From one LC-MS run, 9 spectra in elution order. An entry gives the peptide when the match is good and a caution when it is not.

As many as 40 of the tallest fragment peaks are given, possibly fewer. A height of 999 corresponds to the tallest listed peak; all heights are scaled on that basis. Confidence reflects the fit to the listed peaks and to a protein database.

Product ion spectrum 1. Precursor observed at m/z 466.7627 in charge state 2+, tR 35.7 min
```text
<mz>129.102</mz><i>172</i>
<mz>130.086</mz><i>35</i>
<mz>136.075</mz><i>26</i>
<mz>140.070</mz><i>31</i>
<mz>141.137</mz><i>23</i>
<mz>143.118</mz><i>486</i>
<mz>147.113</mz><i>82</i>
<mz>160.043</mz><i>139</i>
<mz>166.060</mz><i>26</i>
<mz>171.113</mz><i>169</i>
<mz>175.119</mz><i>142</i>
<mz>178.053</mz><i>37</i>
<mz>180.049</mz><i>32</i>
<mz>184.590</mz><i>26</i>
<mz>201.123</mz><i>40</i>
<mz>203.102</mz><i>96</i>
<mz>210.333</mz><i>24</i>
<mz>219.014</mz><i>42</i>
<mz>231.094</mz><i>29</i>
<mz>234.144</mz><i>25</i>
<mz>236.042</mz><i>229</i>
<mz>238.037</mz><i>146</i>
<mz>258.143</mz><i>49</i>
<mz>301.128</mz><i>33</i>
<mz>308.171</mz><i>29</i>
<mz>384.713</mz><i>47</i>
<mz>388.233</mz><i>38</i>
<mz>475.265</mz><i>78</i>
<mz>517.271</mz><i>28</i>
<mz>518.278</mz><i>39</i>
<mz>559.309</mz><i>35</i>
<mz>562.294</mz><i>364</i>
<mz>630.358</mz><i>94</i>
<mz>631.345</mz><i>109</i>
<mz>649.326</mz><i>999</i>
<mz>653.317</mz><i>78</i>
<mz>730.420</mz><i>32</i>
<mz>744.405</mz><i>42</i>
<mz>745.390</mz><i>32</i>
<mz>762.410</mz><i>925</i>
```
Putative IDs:
- AVLSSSNVR (confidence 99%)
Fragment annotation: y1 175.119; y3 388.233; y4 475.265; y5 562.294; y6 649.326; y7 762.410; b2 171.113; y7-H2O 744.405; y7-NH3 745.390; a2 143.118; internal LS 201.123

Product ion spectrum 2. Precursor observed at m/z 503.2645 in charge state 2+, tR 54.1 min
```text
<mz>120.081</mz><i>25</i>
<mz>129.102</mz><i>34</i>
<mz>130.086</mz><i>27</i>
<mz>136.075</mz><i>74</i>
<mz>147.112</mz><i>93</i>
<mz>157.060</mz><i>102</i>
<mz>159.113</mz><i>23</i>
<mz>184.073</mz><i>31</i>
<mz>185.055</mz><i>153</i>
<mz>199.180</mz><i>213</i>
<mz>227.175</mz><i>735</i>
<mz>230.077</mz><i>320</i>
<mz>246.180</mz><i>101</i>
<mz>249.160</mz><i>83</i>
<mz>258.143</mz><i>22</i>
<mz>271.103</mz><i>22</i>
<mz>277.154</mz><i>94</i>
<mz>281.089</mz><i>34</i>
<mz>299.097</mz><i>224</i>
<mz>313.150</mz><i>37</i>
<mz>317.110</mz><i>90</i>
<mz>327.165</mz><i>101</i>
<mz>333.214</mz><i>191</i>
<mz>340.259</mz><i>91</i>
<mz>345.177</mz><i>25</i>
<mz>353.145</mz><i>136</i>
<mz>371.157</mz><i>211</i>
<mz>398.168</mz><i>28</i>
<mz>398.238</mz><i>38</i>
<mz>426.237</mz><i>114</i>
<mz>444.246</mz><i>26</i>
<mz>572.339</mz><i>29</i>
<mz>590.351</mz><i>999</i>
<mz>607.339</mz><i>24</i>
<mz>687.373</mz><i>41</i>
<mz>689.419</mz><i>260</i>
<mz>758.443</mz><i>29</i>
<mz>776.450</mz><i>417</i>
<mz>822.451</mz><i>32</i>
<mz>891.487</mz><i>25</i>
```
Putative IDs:
- NN(deam)SVSGLSVK (confidence 70%)
- N(deam)NSVSGLSVK (confidence 30%)
The doubt is over which residue is modified.
Fragment annotation for the leading candidate: y1 147.112; y2 246.180; y3 333.214; y6 590.351; y7 689.419; y8 776.450; y9 891.487; b2 230.077; b3 317.110; y1-H2O 129.102; y1-NH3 130.086; y6-H2O 572.339; y8-H2O 758.443; b3-H2O 299.097; b4-H2O 398.168; internal SGL 258.143; internal SGLS 345.177

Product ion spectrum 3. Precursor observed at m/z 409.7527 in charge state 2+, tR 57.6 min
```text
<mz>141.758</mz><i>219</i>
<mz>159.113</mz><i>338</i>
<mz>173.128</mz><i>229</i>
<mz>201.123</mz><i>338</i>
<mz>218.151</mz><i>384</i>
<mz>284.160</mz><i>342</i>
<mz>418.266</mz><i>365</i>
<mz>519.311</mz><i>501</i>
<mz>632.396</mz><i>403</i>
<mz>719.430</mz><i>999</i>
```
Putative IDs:
- VSLTSLAK (confidence 99%)
Fragment annotation: y2 218.151; y4 418.266; y5 519.311; y6 632.396; y7 719.430; y2-NH3 201.123; a2 159.113

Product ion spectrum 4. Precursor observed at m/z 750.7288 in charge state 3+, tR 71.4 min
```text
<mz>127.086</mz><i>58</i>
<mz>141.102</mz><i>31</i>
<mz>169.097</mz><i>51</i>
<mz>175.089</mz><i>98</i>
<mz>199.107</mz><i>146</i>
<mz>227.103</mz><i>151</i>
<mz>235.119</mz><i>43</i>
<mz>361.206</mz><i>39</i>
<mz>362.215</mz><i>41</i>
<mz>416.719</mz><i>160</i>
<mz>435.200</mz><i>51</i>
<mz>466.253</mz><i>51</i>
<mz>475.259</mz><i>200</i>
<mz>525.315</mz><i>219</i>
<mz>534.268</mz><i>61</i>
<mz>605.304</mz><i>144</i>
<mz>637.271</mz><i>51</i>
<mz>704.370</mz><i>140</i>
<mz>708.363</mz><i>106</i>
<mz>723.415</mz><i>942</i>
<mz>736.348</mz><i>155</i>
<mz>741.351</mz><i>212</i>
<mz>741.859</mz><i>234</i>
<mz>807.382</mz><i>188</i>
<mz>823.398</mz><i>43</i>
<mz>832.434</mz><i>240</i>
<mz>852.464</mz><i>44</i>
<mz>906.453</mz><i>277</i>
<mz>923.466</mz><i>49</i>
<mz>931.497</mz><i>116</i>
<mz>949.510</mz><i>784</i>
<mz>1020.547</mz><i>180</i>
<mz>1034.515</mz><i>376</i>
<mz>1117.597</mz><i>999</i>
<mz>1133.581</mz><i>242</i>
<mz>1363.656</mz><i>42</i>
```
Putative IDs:
- AMPAEHVAVQVPAPEPTPGPVR (confidence 99%)
Fragment annotation: y5 525.315; y7 723.415; y7++ 362.215; y8 852.464; y9 949.510; y9++ 475.259; y10 1020.547; y11 1117.597; b6 637.271; b7 736.348; b8 807.382; b9 906.453; b10 1034.515; b11 1133.581; y9-H2O 931.497; y9-H2O++ 466.253; a2 175.089; internal PA-CO 141.102; internal PA 169.097; internal PT 199.107; internal PE 227.103; internal PAEH 435.200; internal PAEHV 534.268; internal PAEHVA 605.304

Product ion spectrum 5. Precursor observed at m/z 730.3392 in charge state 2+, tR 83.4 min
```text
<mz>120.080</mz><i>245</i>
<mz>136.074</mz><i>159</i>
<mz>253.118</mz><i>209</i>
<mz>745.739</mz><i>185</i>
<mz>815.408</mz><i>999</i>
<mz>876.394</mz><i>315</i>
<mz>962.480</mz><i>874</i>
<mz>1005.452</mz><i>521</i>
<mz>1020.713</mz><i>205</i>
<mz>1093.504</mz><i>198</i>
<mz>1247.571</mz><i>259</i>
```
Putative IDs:
- KSQC(cam)TPLFMNAY (confidence 90%)
Fragment annotation: y2 253.118; b7 815.408; b8 962.480; b9 1093.504; immonium F 120.080; immonium Y 136.074

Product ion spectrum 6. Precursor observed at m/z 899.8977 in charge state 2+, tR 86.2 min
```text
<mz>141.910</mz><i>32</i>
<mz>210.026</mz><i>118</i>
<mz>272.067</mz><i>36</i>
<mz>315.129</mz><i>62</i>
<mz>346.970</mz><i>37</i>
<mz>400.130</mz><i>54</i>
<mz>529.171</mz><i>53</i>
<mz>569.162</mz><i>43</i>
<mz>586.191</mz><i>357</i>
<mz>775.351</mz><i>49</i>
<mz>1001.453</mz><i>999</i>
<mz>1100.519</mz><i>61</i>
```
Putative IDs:
- C(cam)Q(-nh3)QEGLVPEGGVEEER (confidence 25%)
- C(cam)QQ(-nh3)EGLVPEGGVEEER (confidence 15%)
- another sequence or form (confidence 60%)
The doubt is over which residue is modified.
Fragment annotation for the leading candidate: y7 775.351; y9 1001.453; y10 1100.519; b2 272.067; b3 400.130; b4 529.171; b5 586.191; b5-NH3 569.162; internal QEG 315.129

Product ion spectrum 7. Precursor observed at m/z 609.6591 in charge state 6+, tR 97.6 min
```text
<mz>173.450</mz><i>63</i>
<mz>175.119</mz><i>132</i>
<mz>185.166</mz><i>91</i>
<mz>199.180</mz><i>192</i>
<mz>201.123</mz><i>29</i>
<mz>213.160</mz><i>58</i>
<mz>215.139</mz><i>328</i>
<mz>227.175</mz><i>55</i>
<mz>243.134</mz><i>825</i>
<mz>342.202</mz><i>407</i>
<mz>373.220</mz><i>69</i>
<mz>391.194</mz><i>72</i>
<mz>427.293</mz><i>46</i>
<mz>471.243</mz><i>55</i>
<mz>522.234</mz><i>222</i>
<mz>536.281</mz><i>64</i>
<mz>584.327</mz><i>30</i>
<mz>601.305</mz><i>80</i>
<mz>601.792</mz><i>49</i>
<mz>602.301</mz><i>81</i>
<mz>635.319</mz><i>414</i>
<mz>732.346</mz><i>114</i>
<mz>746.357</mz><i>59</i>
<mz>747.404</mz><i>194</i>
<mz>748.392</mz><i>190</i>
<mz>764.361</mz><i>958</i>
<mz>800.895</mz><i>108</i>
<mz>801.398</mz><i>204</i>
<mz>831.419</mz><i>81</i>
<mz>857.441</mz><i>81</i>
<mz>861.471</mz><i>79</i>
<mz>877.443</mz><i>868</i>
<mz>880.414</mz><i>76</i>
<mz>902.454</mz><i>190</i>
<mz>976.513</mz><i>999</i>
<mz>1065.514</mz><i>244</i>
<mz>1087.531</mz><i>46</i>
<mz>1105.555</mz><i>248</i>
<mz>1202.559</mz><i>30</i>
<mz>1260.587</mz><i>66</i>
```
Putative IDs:
- DLRIRFPGFEPLTPWILDLLGHYAVMNNPTR picked at isotope +1 (confidence 90%)
Fragment annotation: y1 175.119; y3 373.220; y5 601.305; y6 732.346; y7 831.419; y8 902.454; y9 1065.514; y10 1202.559; y10++ 601.792; y14++ 800.895; y15++ 857.441; a2 201.123; y14++ isotope 801.398

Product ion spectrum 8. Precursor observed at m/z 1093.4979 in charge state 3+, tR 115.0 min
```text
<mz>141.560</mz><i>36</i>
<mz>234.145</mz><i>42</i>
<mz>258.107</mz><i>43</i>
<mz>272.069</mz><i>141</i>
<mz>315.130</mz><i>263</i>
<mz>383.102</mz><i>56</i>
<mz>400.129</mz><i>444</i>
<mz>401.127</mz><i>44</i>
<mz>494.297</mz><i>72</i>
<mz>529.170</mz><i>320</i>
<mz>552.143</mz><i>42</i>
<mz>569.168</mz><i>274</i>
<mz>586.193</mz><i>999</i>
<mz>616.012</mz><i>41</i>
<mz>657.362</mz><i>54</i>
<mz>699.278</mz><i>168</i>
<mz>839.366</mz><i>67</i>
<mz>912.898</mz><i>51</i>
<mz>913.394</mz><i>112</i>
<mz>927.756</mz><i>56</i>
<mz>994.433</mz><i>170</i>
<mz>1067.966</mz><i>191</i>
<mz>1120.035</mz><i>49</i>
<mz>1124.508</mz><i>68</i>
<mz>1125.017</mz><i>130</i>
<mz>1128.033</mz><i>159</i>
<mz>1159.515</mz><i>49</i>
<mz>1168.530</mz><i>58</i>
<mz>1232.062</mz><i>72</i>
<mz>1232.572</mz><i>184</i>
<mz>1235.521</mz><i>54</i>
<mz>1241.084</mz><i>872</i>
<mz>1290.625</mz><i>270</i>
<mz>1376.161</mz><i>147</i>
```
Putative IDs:
- C(cam)Q(-nh3)QEGLVPEGGVEEERDHWQQFYFLSK (confidence 30%)
- C(cam)QQ(-nh3)EGLVPEGGVEEERDHWQQFYFLSK (confidence 5%)
- another sequence or form (confidence 65%)
The doubt is over which residue is modified.
Fragment annotation for the leading candidate: y2 234.145; y4 494.297; y5 657.362; y18++ 1128.033; y20++ 1241.084; y21++ 1290.625; b2 272.069; b3 400.129; b4 529.170; b5 586.193; b6 699.278; y20-H2O++ 1232.062; y20-NH3++ 1232.572; b3-NH3 383.102; b5-NH3 569.168; internal QE 258.107; internal QEG 315.130

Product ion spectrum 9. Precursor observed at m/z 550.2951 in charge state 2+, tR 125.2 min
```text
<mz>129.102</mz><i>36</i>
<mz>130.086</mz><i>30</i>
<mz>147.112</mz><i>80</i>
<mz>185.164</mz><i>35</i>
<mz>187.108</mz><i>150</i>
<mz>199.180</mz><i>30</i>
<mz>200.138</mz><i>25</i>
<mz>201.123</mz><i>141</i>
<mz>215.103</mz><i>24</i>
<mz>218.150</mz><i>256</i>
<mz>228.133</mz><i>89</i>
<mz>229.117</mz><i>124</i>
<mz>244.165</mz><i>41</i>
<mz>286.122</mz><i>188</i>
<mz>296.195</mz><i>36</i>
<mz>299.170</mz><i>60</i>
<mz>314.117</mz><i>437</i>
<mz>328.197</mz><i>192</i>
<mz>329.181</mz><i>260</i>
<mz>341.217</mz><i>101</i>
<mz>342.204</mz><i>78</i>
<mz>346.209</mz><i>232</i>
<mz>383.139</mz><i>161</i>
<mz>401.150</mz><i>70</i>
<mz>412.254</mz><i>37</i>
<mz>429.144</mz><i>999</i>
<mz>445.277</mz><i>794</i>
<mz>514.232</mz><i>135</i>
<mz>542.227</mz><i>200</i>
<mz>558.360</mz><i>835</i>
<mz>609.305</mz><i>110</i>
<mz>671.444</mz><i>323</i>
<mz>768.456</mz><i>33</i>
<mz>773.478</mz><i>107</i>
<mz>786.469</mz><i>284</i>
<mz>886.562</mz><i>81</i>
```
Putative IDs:
- C(pyrocam)GLDLIVQAK (confidence 70%)
- another sequence or form (confidence 30%)
Fragment annotation: y1 147.112; y2 218.150; y3 346.209; y4 445.277; y5 558.360; y6 671.444; y7 786.469; b3 314.117; b4 429.144; b5 542.227; y1-H2O 129.102; y1-NH3 130.086; y2-H2O 200.138; y2-NH3 201.123; y3-H2O 328.197; y3-NH3 329.181; y7-H2O 768.456; a3 286.122; a4 401.150; a5 514.232; internal VQ 228.133; internal LD 229.117; internal VQA 299.170; internal IVQ 341.217; internal LDL 342.204; internal IVQA 412.254

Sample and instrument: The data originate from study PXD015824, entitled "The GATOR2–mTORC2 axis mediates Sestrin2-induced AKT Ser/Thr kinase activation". organism=Homo sapiens. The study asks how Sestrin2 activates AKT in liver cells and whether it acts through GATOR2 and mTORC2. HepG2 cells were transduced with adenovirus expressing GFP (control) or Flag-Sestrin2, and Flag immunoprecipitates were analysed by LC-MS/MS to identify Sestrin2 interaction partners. The sample: strain: HepG2; material: cell lysate; extract: anti-Flag pull-down; time: 24 h after adenovirus. Cleaved with trypsin. Acquisition details: instrument Orbitrap Fusion, fragmentation HCD.